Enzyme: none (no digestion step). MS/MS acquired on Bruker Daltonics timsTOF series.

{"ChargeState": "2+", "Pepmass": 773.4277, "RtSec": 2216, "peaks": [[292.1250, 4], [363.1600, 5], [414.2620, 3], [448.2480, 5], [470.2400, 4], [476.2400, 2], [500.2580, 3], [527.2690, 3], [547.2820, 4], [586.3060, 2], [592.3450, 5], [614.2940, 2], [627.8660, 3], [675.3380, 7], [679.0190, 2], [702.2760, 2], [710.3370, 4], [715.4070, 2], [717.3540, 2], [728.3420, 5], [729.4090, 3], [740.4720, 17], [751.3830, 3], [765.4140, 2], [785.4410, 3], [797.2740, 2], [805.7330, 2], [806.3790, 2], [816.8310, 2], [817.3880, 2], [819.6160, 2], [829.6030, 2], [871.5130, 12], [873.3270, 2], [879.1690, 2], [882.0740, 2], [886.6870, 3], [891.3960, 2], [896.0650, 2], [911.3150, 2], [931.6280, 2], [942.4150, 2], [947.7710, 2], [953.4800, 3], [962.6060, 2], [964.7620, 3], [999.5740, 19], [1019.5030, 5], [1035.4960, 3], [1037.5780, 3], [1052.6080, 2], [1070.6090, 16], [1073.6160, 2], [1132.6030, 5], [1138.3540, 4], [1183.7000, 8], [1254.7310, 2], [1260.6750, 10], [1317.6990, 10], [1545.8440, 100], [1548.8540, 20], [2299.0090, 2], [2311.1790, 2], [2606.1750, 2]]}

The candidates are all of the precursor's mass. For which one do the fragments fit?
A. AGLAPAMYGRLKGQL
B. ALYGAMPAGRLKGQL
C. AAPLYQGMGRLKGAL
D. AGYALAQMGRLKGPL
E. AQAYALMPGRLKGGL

D, peptide AGYALAQMGRLKGPL. Series b and y, matched ions: 0 for A, 2 for B, 0 for C, 19 for D and 0 for E.

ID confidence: 0.99
Fragment matches:
b3 292.1250
b4 363.1600
y4 414.2620
a5 448.2480
b5 476.2400
b6 547.2820
y11 2+ 592.3450
y12 2+ 627.8660
b7 675.3380
y14-NH3 2+ 729.4090
y7 740.4720
b8 806.3790
y8 871.5130
y9 999.5740
b10 1019.5030
y10 1070.6090
b11 1132.6030
y11 1183.7000
y12 1254.7310
b12 1260.6750
b13 1317.6990
p 1545.8440